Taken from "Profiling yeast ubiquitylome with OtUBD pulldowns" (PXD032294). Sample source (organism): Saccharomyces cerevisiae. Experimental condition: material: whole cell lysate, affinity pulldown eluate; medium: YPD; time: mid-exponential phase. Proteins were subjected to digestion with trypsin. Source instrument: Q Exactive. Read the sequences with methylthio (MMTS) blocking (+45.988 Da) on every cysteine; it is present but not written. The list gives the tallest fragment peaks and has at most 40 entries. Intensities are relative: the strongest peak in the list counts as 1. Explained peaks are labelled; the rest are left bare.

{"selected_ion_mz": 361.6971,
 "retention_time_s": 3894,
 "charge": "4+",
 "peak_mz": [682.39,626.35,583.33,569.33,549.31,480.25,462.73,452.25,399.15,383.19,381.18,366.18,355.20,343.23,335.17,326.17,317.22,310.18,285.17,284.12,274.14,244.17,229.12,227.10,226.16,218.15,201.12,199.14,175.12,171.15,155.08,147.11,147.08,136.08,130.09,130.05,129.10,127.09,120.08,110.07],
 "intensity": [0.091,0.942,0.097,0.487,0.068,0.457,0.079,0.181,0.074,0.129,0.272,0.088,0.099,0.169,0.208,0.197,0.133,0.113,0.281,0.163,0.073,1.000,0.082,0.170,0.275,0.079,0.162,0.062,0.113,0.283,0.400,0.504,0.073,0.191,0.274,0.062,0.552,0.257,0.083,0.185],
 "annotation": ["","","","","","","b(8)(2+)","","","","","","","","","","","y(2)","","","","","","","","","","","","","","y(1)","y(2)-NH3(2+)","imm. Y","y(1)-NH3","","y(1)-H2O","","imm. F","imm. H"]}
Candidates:
- KIFHPADDPLYK: 90%
Calculated mass: 1442.7558 Da; Matched intensity: 22%; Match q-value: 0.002